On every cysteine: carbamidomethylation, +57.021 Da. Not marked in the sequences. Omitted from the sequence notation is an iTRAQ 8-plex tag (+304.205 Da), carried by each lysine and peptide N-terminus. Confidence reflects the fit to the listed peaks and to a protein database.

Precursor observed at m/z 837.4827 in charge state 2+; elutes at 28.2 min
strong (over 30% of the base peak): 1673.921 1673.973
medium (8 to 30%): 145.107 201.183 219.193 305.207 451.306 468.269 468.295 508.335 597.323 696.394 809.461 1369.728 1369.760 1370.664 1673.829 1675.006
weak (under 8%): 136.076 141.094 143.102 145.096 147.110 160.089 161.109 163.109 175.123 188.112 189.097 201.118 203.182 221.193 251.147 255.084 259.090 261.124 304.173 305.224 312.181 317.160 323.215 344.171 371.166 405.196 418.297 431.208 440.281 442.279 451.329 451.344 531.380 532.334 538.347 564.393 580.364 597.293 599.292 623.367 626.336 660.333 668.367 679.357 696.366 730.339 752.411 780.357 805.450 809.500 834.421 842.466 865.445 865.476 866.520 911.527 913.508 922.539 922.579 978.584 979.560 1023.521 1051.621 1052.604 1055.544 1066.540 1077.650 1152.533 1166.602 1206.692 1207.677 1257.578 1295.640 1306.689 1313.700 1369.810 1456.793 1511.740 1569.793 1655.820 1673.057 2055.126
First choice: YEVLLEDGK
Assignment confidence: very strong
Lower-ranked matches: none
PTMs: only the fixed ones
Molecular formula: C62[13C]14H124N16[15N]2O23
Theoretical neutral mass: 1672.9497 Da
Precursor mass error: +0.7 ppm
Share of listed intensity explained: 16%
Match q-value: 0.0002
Neutral mass: 1672.951 Da
Order not shown by the fragments: G8-K9
Annotation: y2 at 508.335; y3 at 623.367; y4 at 752.411; y5 at 865.476; y6 at 978.584; y7 at 1077.650; y8 at 1206.692; b1 at 468.269; b2 at 597.323; b3 at 696.394; b4 at 809.461; b5 at 922.539; b7 at 1166.602; a1 at 440.281; Y immonium at 136.076

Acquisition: Sample origin: Arachis hypogaea. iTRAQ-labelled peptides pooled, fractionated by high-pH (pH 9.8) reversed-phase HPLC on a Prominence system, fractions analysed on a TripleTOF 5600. Sample details: run type: fraction series; material: shell; extract: high-pH reversed-phase peptide fraction; itraq channels: mixed treatment conditions. Proteins were subjected to digestion with trypsin. These spectra were measured on TripleTOF 5600.